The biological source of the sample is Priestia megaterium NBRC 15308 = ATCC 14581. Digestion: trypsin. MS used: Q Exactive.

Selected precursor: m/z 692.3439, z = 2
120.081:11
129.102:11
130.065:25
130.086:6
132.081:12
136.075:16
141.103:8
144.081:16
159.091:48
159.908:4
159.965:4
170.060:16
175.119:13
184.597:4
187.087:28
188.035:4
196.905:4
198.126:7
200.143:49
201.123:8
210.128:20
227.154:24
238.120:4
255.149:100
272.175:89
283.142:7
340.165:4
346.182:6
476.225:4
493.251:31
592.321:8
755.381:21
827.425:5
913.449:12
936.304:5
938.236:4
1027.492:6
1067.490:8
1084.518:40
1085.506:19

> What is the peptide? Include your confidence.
{"WIGNSAYVFGGGR": 0.99}

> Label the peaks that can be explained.
imm. F 120.081; imm. Y 136.075; imm. W 159.091; y1 175.119; a2 272.175; y4 346.182; y5-NH3 476.225; y5 493.251; y6 592.321; y7 755.381; y9 913.449; y10 1027.492; y11-NH3 1067.490; y11 1084.518

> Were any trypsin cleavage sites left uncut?
No missed sites.

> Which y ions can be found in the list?
y1, y4, y5, y6, y7, y9, y10 and y11.

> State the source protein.
Peptidoglycan DL-endopeptidase CwlO (cwlO, A0A0B6AXF4), residues 327 to 339.